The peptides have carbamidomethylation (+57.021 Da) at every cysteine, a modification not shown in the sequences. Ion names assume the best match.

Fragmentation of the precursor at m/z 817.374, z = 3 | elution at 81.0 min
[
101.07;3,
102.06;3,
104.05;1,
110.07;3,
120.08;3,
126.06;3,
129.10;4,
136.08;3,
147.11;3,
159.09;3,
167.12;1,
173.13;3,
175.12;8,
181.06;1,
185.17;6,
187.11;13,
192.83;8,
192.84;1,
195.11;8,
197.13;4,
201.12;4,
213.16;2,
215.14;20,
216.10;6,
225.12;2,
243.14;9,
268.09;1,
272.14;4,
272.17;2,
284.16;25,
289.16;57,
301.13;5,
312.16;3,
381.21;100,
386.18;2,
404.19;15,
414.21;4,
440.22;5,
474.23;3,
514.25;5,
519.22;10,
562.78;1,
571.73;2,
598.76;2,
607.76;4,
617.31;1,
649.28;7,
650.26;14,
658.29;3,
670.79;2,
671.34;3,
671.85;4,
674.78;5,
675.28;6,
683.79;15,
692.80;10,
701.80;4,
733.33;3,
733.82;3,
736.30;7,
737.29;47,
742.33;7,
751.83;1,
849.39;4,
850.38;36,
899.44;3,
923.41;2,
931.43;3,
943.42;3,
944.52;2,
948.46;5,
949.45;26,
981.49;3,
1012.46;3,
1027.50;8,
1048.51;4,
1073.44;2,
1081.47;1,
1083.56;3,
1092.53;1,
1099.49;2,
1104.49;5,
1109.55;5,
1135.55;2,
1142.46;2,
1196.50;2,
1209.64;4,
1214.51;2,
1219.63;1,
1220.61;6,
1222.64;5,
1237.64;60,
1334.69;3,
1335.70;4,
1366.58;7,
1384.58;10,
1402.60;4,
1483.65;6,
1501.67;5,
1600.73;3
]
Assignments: 175.12 is y(1), 289.16 is y(2), 404.19 is y(3), 519.22 is y(4), 650.26 is y(5), 737.29 is y(6), 850.38 is y(7), 949.45 is y(8), 1048.51 is y(9), 1135.55 is y(10), 931.43 is y(17) 2+, 1104.49 is y(20) 2+, 243.14 is b(2), 1012.46 is b(9), 1099.49 is b(10), 1214.51 is b(11), 607.76 is b(11) 2+, 658.29 is b(12) 2+, 1402.60 is b(13), 701.80 is b(13) 2+, 1501.67 is b(14), 1600.73 is b(15), 1081.47 is b(20) 2+, 272.14 is y(2)-NH3, 386.18 is y(3)-H2O, 225.12 is b(2)-H2O, 312.16 is b(3)-H2O, 440.22 is b(4)-H2O, 923.41 is b(8)-H2O, 1196.50 is b(11)-H2O, 598.76 is b(11)-H2O 2+, 649.28 is b(12)-H2O 2+, 1384.58 is b(13)-H2O, 692.80 is b(13)-H2O 2+, 1483.65 is b(14)-H2O, 742.33 is b(14)-H2O 2+, 102.06 is a(1), 215.14 is a(2), 173.13 is internal-LS-CO, 185.17 is internal-VL-CO, 187.11 is internal-SV, 201.12 is internal-LS, 213.16 is internal-VL, 216.10 is internal-SQ, 101.07 is immonium Q, 104.05 is immonium M, 110.07 is immonium H
Top candidate: ELSQMQSHASDTSVVLSMDN[Deamidated]NR, probability 0.98
Modifications: deamidation on N20
Chemical formula: C97H160N30O40S2
Monoisotopic mass: 2449.0850 Da
Matched intensity: 51%
Backbone bonds with an ion: 15 of 21
Protein match: Keratin, type II cytoskeletal 2 oral (KRT76, Q01546)
Position in protein: 325-346
Observed mass: 2449.100 Da

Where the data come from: The biological material was derived from Homo sapiens. Sample conditions: material: saliva; clinical group: healthy; fraction: 8. Spectra were acquired by HCD fragmentation.